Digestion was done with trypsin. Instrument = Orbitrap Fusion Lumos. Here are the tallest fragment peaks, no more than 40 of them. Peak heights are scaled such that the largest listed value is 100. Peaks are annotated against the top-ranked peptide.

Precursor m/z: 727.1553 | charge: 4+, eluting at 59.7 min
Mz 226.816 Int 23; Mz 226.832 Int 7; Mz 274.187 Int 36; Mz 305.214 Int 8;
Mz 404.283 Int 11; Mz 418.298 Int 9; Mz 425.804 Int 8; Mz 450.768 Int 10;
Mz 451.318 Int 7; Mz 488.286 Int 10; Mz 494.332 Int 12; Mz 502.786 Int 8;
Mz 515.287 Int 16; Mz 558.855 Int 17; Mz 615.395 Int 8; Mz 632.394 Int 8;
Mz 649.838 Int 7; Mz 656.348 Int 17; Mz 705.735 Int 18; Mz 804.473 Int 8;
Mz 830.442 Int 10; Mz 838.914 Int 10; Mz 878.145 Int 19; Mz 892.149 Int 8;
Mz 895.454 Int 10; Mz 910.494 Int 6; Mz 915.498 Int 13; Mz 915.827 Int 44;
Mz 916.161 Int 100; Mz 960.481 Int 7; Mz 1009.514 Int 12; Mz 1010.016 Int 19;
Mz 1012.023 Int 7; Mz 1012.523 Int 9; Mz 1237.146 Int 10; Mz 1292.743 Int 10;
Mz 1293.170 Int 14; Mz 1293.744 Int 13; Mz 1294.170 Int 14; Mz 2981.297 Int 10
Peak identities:
- 274.187: y2
- 878.145: b18+++
- 558.855: b4++
- 515.287: y8++
- 494.332: b3++
- 895.454: y16++
- 838.914: y15++
- 450.768: y7++
- 418.298: b1
- 425.804: b2++
- 615.395: b5++
- 305.214: tag ion
- 804.473: b9++
- 649.838: y11++
Hits:
#1 (tmtpro)-IK(tmtpro)HEIGSAYPGDEVREIEVR	90%
Mods: a TMTpro tag on the N-terminus and a TMTpro tag on K2
Formula: C116[13C]14H211N31[15N]4O39
Calculated monoisotopic mass: 2904.5955 Da
Intensity explained: 30%
Bonds covered: 9 of 19
Neutral mass: 2904.592 Da
Residues the ladder does not order: G6-Y9, P10-D12, V14-E18, V19-R20